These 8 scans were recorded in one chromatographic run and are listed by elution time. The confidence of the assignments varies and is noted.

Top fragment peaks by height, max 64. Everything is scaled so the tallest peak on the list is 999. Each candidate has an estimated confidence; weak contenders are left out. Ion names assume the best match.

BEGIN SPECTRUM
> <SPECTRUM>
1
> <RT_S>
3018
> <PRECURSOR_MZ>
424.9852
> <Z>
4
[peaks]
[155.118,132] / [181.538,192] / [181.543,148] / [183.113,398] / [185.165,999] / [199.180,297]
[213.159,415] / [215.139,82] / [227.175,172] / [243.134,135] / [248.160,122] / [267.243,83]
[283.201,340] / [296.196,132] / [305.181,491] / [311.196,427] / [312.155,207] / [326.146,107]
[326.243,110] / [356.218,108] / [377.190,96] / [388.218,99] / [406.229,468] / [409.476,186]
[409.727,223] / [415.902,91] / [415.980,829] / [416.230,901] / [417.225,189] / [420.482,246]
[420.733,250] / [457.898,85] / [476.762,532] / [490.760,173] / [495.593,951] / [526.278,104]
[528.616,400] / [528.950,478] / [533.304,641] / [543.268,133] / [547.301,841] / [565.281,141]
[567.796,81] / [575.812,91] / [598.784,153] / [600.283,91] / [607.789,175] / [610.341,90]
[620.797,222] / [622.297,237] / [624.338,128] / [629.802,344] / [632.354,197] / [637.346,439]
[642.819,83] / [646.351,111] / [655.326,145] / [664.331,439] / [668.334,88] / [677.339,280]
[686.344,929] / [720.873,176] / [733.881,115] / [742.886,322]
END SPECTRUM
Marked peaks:
a2: 185.165
b2: 213.159
y2: 248.160
y3: 305.181
b3: 326.243
y4-H2O: 388.218
y4: 406.229
precursor-H2O++++: 420.482
precursor-NH3++++: 420.733
y11-H2O++: 620.797
y11++: 629.802
y12-H2O++: 677.339
y12++: 686.344
y13-H2O++: 733.881
y13++: 742.886
Leading candidate: LVLLELNFLPTTGTK plus a calcium ion in place of two protons (+37.947 Da), site not determined (low)

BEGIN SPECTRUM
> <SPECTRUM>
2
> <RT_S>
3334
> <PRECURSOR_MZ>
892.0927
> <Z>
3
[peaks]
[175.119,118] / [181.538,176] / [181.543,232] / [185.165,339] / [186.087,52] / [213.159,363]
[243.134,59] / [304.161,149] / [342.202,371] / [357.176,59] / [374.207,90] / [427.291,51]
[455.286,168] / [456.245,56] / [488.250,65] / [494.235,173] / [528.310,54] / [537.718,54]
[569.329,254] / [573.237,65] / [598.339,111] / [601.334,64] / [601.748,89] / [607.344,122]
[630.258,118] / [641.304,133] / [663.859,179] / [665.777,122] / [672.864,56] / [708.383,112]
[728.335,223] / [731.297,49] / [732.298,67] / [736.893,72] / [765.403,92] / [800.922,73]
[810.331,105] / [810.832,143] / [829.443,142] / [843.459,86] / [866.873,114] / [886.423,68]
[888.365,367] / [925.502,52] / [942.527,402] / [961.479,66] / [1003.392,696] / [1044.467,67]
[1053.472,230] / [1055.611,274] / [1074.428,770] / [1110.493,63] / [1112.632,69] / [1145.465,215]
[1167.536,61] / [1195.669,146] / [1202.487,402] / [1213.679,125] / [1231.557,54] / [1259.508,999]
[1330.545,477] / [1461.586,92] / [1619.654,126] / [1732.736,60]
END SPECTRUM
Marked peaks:
y1: 175.119
a2: 185.165
AGG internal: 186.087
b2: 213.159
IE internal: 243.134
y2: 304.161
b3: 342.202
EIN internal: 357.176
PYL internal: 374.207
a4: 427.291
b4: 455.286
INPY internal: 488.250
y3: 494.235
y8++: 537.718
b5: 569.329
y9++: 573.237
y10++: 601.748
y11++: 630.258
y4: 641.304
y12++: 665.777
y5: 728.335
y13++: 731.297
y15++: 810.331
y15++ iso1: 810.832
b7: 829.443
y16++: 866.873
precursor-NH3+++: 886.423
y6: 888.365
b8-NH3: 925.502
b8: 942.527
y7: 1003.392
y19-H2O++: 1044.467
y19++: 1053.472
b9: 1055.611
y8: 1074.428
y20++: 1110.493
b10: 1112.632
y9: 1145.465
b11-H2O: 1195.669
y10: 1202.487
b11: 1213.679
y22++: 1231.557
y11: 1259.508
y12: 1330.545
y13: 1461.586
y15: 1619.654
y16: 1732.736
Leading candidate: VIEINPYLLGTMAGGAADC(cam)SFW(kyn)ER (fairly high)
Intensity explained: 85%
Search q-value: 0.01
Protein: Proteasome subunit beta type-5 (PSMB5, P28074)

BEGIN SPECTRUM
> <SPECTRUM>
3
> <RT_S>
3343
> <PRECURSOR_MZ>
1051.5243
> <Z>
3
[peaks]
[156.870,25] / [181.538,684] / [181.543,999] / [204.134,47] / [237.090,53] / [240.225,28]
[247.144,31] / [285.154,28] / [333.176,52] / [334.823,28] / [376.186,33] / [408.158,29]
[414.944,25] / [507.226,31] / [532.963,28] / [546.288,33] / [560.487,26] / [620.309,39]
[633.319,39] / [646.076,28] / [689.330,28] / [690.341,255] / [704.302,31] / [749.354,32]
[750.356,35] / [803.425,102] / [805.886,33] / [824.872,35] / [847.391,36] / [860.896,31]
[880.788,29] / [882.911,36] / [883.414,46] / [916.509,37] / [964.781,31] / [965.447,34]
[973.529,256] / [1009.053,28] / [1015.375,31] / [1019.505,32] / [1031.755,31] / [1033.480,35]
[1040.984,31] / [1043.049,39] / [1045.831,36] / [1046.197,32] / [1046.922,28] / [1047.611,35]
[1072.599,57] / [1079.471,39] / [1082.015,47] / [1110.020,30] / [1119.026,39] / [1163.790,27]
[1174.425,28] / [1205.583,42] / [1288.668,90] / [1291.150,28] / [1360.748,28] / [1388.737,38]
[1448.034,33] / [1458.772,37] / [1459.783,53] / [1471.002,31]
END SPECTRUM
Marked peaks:
y2: 204.134
b2: 247.144
y3: 333.176
b3: 376.186
FEM internal: 408.158
b4: 507.226
y5: 546.288
b5: 620.309
y6: 633.319
y7: 690.341
b6: 749.354
b6 iso1: 750.356
y8: 803.425
y9: 916.509
y10: 973.529
y11: 1072.599
b9: 1079.471
y13: 1288.668
y15: 1458.772
y15 iso1: 1459.783
Leading candidate: VFEMIESQDPTM(ox)IGVAVDTVGILGSNVEGK with an M+1 precursor (high)
Intensity explained: 30%
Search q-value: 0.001
Protein: 26S proteasome non-ATPase regulatory subunit 5 (PSMD5, Q16401)

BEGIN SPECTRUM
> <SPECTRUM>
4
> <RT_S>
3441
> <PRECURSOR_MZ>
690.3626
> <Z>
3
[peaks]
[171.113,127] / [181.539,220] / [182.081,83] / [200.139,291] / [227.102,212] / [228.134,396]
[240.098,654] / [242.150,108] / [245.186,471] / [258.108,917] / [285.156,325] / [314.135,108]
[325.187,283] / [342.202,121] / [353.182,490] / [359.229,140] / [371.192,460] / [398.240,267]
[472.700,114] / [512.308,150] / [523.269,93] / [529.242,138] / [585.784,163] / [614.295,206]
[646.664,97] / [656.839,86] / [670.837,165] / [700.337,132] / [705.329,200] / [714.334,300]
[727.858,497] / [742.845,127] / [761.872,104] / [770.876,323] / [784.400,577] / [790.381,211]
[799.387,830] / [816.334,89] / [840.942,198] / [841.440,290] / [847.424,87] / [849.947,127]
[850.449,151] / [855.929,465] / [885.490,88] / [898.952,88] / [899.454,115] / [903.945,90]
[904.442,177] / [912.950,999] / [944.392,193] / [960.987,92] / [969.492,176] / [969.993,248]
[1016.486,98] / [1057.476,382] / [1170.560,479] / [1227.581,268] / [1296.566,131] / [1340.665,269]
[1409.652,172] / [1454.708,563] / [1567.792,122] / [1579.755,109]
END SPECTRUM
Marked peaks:
LG internal: 171.113
LN-CO internal: 200.139
PE internal: 227.102
LN internal: 228.134
b2-H2O: 240.098
QL internal: 242.150
y2: 245.186
b2: 258.108
GLN internal: 285.156
PES internal: 314.135
y3-NH3: 342.202
b3-H2O: 353.182
y3: 359.229
b3: 371.192
LGLN internal: 398.240
y5-NH3: 512.308
b12-H2O++: 705.329
b12++: 714.334
b13-H2O++: 761.872
b13++: 770.876
b14-H2O++: 790.381
b14++: 799.387
y15-H2O++: 840.942
y15-NH3++: 841.440
y15++: 849.947
y15++ iso1: 850.449
b15++: 855.929
b16-H2O++: 903.945
b16-NH3++: 904.442
b16++: 912.950
b17-NH3++: 960.987
b17++: 969.492
b17++ iso1: 969.993
b11-H2O: 1296.566
b12-H2O: 1409.652
b14-H2O: 1579.755
Leading candidate: EQLPESAYMHQLLGLNLL (fairly high)
Intensity explained: 65%
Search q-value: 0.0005
Protein: 26S proteasome non-ATPase regulatory subunit 8 (PSMD8, P48556)
Specificity: one end was not made by the enzyme

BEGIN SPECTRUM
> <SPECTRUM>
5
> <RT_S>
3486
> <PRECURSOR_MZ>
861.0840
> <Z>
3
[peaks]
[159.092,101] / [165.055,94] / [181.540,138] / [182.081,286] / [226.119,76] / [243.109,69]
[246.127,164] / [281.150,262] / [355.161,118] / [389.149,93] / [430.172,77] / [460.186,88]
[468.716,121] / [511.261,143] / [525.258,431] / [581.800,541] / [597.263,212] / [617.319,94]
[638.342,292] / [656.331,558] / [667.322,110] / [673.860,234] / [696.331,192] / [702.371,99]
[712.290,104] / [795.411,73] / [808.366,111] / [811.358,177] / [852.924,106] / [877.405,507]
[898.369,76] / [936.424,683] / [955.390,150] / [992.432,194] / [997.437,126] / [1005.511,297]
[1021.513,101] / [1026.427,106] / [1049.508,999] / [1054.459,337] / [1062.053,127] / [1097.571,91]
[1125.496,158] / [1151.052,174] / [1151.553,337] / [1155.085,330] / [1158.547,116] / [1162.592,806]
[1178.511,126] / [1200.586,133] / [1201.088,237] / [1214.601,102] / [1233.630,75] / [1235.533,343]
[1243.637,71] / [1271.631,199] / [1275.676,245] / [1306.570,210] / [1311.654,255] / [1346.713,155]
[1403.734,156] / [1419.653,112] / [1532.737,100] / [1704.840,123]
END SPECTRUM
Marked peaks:
imm(W): 159.092
y1: 182.081
PQ internal: 226.119
GGQ internal: 243.109
y2: 281.150
PQE internal: 355.161
AGWD internal: 430.172
b8++: 468.716
b9++: 525.258
b10++: 581.800
PQEGGQ internal: 597.263
b11++: 638.342
b12++: 673.860
b13++: 702.371
b14++: 795.411
b6: 808.366
b15++: 852.924
y8: 877.405
b8: 936.424
y9: 992.432
a9: 1021.513
b9: 1049.508
b21++: 1151.052
b21++ iso1: 1151.553
b10: 1162.592
y10: 1178.511
b22++: 1200.586
y22-NH3++: 1201.088
y11: 1235.533
b11: 1275.676
y12: 1306.570
b12: 1346.713
b13: 1403.734
y13: 1419.653
y14: 1532.737
b15: 1704.840
Leading candidate: YREDLMAGIIIAGWDPQEGGQVY (high)
Intensity explained: 66%
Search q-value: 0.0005
Protein: Proteasome subunit beta type-6 (PSMB6, P28072)
Specificity: one end was not made by the enzyme

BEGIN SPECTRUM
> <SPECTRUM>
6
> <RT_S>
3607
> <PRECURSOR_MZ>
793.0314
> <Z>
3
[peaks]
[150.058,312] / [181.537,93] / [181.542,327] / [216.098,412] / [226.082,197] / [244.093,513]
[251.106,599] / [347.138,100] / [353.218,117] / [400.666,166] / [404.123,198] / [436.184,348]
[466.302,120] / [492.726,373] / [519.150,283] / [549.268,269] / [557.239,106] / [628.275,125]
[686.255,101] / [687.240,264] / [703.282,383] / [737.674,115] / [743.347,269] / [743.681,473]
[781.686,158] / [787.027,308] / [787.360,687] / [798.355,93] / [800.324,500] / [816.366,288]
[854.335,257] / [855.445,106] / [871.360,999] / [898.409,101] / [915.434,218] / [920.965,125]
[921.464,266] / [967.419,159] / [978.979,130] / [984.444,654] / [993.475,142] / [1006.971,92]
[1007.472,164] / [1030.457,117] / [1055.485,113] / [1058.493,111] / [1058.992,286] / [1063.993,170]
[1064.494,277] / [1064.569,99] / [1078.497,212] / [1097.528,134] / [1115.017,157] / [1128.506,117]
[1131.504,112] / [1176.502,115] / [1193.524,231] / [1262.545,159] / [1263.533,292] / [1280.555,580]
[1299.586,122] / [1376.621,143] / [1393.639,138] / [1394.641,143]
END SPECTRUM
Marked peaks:
y1: 150.058
a2: 216.098
b2-H2O: 226.082
b2: 244.093
y2: 251.106
y3-H2O: 347.138
PALA internal: 353.218
b3: 404.123
PALAL internal: 466.302
b4: 519.150
y6-NH3: 686.255
b6: 687.240
y6: 703.282
precursor-H2O+++: 787.027
precursor-NH3+++: 787.360
y7-H2O: 798.355
b7: 800.324
y7: 816.366
b8-NH3: 854.335
b8: 871.360
y8-NH3: 898.409
y8: 915.434
y17-H2O++: 920.965
y17-NH3++: 921.464
b9-NH3: 967.419
y18-NH3++: 978.979
b9: 984.444
b18++: 1006.971
b18++ iso1: 1007.472
b19-NH3++: 1055.485
y19-H2O++: 1058.493
y19-NH3++: 1058.992
b19++: 1063.993
b19++ iso1: 1064.494
y9: 1078.497
b10: 1097.528
y10-NH3: 1176.502
y10: 1193.524
y11-H2O: 1262.545
y11-NH3: 1263.533
y11: 1280.555
b12: 1299.586
y12-NH3: 1376.621
y12: 1393.639
y12 iso1: 1394.641
Leading candidate: NEC(cam)DPALALLSDYVLHNSNTM (high)
Intensity explained: 76%
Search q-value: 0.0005
Protein: 26S proteasome non-ATPase regulatory subunit 2 (PSMD2, Q13200)
Specificity: one end was not made by the enzyme

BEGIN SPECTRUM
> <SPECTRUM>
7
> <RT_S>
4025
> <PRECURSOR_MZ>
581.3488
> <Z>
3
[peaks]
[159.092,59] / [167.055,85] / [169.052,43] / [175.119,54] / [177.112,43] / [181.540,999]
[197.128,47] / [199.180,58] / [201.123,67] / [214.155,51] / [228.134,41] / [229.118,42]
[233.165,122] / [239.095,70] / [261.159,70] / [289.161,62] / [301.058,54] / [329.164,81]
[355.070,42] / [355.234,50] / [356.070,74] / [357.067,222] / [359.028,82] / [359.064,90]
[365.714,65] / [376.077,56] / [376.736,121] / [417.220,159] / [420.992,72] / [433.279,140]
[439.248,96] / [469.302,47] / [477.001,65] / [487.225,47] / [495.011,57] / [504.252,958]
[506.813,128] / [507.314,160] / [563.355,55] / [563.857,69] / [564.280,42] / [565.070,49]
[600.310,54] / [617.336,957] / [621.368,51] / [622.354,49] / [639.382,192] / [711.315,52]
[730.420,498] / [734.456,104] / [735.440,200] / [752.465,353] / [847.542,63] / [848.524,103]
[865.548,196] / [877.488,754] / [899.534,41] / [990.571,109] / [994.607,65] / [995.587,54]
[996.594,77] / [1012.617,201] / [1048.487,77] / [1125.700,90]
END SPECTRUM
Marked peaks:
y1: 175.119
LS internal: 201.123
a2: 214.155
LN internal: 228.134
LF-CO internal: 233.165
LF internal: 261.159
y2: 289.161
b3: 355.234
y6++: 365.714
y3: 417.220
y7++: 439.248
y4-NH3: 487.225
y4: 504.252
y5-NH3: 600.310
y5: 617.336
b6-H2O: 621.368
b6-NH3: 622.354
b6: 639.382
y6: 730.420
b7-H2O: 734.456
b7-NH3: 735.440
b7: 752.465
b8-H2O: 847.542
b8-NH3: 848.524
b8: 865.548
y7: 877.488
y8: 990.571
b9-H2O: 994.607
b9-NH3: 995.587
b9: 1012.617
b10: 1125.700
Leading candidate: QLLGLNLLFLLSQNR (high)
Intensity explained: 64%
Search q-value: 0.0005
Protein: 26S proteasome non-ATPase regulatory subunit 8 (PSMD8, P48556)
Specificity: one end was not made by the enzyme

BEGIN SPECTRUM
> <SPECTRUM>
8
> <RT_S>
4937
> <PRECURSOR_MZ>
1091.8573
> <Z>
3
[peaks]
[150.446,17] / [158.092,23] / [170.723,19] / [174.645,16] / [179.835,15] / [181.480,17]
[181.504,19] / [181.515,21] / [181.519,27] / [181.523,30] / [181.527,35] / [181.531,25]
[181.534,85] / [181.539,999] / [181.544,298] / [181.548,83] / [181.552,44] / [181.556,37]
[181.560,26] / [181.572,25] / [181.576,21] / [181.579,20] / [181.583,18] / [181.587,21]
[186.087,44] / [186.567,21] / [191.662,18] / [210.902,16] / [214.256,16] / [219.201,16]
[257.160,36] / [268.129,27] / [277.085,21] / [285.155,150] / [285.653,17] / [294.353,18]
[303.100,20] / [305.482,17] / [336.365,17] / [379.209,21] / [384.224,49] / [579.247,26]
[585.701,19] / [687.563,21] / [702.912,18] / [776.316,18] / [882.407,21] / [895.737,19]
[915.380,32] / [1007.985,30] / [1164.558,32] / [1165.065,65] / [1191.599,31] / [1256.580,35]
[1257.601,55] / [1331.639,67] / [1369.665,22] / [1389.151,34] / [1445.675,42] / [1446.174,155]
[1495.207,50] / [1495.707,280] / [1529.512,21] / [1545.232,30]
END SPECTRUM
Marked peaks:
a2: 158.092
b2: 186.087
a3: 257.160
b3-NH3: 268.129
b3: 285.155
y3: 379.209
b4: 384.224
y7: 915.380
y17++: 1007.985
y20++: 1164.558
y20++ iso1: 1165.065
y10: 1256.580
y21++: 1257.601
y11: 1369.665
y24++: 1445.675
y25++: 1495.207
Leading candidate: NAVVNDFWAEISESVDKIEVLYEDEGFR (fairly high)
Intensity explained: 20%
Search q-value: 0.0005
Protein: 26S proteasome non-ATPase regulatory subunit 1 (PSMD1, Q99460)
Specificity: one end was not made by the enzyme

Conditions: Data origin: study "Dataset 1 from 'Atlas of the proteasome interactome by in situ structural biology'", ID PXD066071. The sample under study is from Homo sapiens. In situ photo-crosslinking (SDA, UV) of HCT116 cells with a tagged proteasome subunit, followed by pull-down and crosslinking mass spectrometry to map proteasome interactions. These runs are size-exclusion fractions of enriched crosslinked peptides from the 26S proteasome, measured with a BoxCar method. Sample details: treatment: in situ SDA crosslinking with UV; fraction: SEC fraction 6. Proteins were proteolysed with trypsin. Instrument used: Orbitrap Eclipse.